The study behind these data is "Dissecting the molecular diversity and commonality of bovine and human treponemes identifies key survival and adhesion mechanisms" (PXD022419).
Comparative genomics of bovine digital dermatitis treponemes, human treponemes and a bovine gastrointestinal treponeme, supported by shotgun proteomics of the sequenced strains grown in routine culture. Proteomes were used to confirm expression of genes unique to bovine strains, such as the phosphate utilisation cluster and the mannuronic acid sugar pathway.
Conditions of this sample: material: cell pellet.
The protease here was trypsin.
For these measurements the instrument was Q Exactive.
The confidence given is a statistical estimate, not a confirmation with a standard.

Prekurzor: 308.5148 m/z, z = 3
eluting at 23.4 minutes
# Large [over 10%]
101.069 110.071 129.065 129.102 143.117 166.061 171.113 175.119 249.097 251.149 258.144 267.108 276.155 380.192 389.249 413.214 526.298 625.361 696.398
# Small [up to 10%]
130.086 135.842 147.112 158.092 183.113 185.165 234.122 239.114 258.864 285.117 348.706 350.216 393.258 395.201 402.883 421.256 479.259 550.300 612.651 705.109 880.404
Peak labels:
147.11,y1
276.16,y2
413.21,y3
526.30,y4
625.36,y5
696.40,y6
348.71,y6^2
129.07,b2
129.10,y1-H2O
130.09,y1-NH3
258.14,y2-H2O
395.20,y3-H2O
350.22,VIH internal
380.19,IHE internal
421.26,AVIH internal
479.26,VIHE internal
110.07,imm. H
First choice: GAVAVIHEK
Match confidence: very high
Molecular formula: C41H70N12O12 | Share of listed intensity explained: 46% | Cleavages seen: 7 of 8 | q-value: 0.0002 | Stretches of unproven order: G1-A2